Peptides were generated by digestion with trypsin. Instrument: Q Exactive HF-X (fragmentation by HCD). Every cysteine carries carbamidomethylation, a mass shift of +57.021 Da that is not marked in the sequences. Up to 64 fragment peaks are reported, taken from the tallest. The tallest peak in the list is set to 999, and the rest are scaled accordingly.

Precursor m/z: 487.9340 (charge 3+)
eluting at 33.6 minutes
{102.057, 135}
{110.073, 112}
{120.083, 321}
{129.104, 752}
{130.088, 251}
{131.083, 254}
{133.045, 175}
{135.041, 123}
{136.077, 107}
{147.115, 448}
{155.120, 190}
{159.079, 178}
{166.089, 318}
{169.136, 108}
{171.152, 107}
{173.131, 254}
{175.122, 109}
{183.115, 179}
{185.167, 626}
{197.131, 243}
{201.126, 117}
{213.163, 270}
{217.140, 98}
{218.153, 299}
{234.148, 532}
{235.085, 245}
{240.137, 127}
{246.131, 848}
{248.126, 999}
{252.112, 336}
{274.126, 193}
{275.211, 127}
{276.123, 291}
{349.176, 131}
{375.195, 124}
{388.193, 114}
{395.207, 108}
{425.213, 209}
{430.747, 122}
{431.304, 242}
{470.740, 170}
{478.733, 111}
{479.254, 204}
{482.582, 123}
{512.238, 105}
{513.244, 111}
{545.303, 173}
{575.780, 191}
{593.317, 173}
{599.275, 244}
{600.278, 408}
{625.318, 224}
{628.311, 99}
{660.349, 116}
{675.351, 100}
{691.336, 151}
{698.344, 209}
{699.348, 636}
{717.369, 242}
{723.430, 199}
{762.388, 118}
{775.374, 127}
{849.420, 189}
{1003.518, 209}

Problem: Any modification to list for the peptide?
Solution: Yes. What should be reported: oxidation on M4.

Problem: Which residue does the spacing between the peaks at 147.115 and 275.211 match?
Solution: That is a gap of 128.096, so it matches lysine (K) (residue mass 128.095).

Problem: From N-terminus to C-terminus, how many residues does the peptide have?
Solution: Its length is 13 residues.

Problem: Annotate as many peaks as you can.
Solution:
147.115 → y1
275.211 → y2
431.304 → y4
1003.518 → y9
575.780 → y10^2
625.318 → y11^2
213.163 → b2
129.104 → y1-H2O
130.088 → y1-NH3
593.317 → y11-CH4SO^2
185.167 → a2

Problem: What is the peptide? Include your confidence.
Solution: IVVM(ox)DDDNIGVKK
Probability correct: 0.99

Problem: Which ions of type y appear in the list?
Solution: y1, y2, y4, y9, y10 and y11.

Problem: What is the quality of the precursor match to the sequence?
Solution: We calculate m/z 487.9254, so the error is +17.6 ppm.

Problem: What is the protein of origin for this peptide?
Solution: Glycosyltransferase (CKN69_00195, A0A7Z8G679, Carnobacterium divergens), residues 60 to 72.

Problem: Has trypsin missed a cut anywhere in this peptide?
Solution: Number missed: 1, directly after K12.